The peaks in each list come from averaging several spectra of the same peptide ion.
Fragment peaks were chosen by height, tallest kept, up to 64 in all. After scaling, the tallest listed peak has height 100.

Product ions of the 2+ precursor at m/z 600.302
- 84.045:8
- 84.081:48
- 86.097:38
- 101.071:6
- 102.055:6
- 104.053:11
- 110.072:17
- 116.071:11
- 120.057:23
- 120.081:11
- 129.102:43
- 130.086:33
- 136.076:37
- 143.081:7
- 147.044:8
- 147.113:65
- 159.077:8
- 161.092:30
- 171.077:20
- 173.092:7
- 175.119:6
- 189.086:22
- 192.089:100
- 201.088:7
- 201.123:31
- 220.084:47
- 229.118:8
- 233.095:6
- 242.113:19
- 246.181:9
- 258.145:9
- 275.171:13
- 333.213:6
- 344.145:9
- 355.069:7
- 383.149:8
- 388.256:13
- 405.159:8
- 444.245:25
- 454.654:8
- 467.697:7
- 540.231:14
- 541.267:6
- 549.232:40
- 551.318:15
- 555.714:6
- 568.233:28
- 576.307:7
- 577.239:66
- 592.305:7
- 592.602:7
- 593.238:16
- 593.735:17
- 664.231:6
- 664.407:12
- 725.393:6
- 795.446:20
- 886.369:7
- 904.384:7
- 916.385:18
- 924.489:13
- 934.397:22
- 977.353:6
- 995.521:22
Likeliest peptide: TSAEM[Oxidation]LYLQK
Conf.: firm, 99%
Chemical formula: C52H86N12O18S | Monoisotopic mass: 1198.5904 Da | Explained intensity: 39% | Bond coverage: 6 of 9 | Protein match: Mannosyl-3-phosphoglycerate phosphatase (yedP, P76329) | Location: 50-59 | Organism: Escherichia coli
Identified fragments:
84.05 → imm. E-H2O
84.08 → imm. K-NH3
86.10 → imm. L/I
101.07 → imm. Q
102.06 → imm. E
104.05 → imm. M
129.10 → y1-H2O
130.09 → y1-NH3
136.08 → imm. Y
147.11 → y1
161.09 → a2
171.08 → b2-H2O
189.09 → b2
242.11 → b3-H2O
258.15 → y2-NH3
275.17 → y2
388.26 → y3
541.27 → y9-NH3^2
551.32 → y4
664.41 → y5

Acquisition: This sample is of Escherichia coli origin. Peptides were fragmented with HCD.